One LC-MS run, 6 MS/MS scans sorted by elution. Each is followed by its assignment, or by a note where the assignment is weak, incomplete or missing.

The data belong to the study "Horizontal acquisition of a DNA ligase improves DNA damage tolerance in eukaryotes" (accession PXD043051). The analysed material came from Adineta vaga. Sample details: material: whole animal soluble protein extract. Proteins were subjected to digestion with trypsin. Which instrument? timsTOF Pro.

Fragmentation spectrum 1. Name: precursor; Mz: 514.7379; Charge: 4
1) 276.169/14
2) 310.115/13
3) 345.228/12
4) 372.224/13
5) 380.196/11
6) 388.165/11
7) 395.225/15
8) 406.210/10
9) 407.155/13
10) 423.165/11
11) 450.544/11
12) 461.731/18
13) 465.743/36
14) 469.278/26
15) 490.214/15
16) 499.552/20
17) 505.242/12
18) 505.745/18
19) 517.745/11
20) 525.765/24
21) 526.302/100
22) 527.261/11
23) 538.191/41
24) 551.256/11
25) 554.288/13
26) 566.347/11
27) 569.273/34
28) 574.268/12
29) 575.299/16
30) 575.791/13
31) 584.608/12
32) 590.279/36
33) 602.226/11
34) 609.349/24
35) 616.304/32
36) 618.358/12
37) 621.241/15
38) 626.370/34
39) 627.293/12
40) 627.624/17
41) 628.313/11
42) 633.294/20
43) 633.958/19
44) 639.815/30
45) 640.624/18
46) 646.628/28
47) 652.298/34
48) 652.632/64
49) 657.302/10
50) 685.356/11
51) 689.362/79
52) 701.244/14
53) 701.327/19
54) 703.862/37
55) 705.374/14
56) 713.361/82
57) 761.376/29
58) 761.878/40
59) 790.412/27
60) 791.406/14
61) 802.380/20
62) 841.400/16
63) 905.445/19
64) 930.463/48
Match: unassigned

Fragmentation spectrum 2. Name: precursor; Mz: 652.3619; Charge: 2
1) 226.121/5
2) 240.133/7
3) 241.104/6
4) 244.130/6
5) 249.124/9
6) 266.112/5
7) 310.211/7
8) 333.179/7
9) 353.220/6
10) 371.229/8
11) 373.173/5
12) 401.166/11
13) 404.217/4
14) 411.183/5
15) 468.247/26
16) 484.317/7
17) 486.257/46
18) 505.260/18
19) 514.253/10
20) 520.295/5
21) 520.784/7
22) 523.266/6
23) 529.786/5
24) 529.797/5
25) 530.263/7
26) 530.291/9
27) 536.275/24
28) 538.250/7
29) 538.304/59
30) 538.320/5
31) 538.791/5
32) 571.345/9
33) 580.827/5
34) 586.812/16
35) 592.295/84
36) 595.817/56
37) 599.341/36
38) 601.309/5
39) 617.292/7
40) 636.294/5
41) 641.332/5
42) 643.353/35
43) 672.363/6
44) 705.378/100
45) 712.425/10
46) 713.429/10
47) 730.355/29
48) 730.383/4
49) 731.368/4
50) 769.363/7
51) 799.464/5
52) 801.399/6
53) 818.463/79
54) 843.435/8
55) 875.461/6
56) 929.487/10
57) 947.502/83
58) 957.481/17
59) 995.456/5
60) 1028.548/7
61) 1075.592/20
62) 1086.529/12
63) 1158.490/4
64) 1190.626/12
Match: IDKELLTTAGDK
Reliability: 95%
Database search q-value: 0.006
Peak assignments: 244.130: y2-H2O, 353.220: internal-KEL-H2O, 371.229: internal-KEL, 373.173: y4-NH3, 468.247: b4-H2O, 486.257: b4, 529.786: y10-NH3(2+), 538.304: y10(2+), 571.345: a5, 586.812: y11-H2O(2+), 592.295: y6, 595.817: y11(2+), 599.341: b5, 643.353: precursor-H2O(2+), 705.378: y7, 712.425: b6, 818.463: y8, 929.487: y9-H2O, 947.502: y9, 1075.592: y10, 1190.626: y11

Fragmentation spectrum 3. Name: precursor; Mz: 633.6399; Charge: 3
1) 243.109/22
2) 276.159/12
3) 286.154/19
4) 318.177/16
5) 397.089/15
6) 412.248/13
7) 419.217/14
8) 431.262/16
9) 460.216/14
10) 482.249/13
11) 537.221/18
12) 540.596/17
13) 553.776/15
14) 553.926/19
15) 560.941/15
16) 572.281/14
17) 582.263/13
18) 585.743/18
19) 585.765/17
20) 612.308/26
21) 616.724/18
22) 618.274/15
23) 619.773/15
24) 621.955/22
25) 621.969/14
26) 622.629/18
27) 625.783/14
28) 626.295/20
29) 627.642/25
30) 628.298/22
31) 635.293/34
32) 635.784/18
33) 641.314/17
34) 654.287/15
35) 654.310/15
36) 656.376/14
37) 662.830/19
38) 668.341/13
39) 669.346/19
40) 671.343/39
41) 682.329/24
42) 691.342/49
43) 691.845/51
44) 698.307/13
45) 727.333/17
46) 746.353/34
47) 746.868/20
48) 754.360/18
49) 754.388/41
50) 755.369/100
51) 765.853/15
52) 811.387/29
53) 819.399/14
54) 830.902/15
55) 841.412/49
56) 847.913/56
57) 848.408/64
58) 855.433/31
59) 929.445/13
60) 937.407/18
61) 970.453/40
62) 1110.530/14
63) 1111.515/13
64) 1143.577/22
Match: unknown

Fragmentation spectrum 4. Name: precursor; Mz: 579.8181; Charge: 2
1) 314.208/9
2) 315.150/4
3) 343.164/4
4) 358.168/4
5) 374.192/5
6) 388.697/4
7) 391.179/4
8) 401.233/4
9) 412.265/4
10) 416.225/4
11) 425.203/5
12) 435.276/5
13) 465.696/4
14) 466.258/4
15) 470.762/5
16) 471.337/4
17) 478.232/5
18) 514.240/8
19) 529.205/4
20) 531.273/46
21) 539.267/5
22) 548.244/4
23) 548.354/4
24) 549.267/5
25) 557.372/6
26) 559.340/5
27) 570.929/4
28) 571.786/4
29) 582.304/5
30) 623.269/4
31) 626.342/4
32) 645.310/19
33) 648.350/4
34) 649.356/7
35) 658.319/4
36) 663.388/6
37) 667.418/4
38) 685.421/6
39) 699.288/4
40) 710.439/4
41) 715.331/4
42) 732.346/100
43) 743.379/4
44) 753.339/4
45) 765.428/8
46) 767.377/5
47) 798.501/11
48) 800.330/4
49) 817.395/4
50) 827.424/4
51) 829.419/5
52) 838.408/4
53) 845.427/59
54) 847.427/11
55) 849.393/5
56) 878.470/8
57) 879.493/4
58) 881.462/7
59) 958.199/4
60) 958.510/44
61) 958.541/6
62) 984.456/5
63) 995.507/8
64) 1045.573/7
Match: SLLLSNPQMR
Reliability: 90%
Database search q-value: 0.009
Peak assignments: 314.208: b3, 358.168: y6-NH3(2+), 470.762: y8-H2O(2+), 514.240: y4-NH3, 531.273: y4, 645.310: y5, 715.331: y6-NH3, 732.346: y6, 827.424: y7-H2O, 845.427: y7, 958.510: y8

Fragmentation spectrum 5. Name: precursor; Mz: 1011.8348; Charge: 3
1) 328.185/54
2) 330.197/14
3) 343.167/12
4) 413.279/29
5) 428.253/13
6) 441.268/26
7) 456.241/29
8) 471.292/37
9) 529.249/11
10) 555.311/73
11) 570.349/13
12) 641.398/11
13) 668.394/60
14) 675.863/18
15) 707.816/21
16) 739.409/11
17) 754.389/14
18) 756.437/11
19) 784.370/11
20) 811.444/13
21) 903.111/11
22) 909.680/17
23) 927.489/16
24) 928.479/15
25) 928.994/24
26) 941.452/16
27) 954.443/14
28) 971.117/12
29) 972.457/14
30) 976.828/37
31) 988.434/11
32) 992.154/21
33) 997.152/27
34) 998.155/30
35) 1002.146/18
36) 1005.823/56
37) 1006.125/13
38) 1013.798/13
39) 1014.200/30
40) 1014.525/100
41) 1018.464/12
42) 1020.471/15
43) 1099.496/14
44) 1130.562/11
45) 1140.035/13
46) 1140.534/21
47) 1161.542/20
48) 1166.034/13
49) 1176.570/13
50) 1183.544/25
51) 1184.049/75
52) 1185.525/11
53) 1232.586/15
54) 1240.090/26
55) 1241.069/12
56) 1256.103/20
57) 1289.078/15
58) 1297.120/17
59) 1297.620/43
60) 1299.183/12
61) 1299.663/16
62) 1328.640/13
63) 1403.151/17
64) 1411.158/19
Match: none found

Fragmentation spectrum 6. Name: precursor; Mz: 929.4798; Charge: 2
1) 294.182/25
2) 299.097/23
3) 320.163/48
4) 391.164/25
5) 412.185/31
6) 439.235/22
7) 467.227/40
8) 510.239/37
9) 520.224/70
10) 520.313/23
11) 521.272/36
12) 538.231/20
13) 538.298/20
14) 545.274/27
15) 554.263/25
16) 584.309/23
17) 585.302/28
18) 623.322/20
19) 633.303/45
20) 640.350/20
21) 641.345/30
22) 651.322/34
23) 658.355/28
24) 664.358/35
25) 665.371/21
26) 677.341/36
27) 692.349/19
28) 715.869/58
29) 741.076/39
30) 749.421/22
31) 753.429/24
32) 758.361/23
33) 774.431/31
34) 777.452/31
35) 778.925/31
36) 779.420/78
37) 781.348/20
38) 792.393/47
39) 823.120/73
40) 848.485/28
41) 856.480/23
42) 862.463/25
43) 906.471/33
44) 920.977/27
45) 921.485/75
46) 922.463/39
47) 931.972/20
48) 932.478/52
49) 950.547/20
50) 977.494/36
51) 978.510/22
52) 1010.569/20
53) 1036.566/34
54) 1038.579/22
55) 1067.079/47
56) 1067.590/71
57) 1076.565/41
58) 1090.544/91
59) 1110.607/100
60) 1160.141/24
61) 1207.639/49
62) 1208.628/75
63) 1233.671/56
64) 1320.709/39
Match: no peptide assigned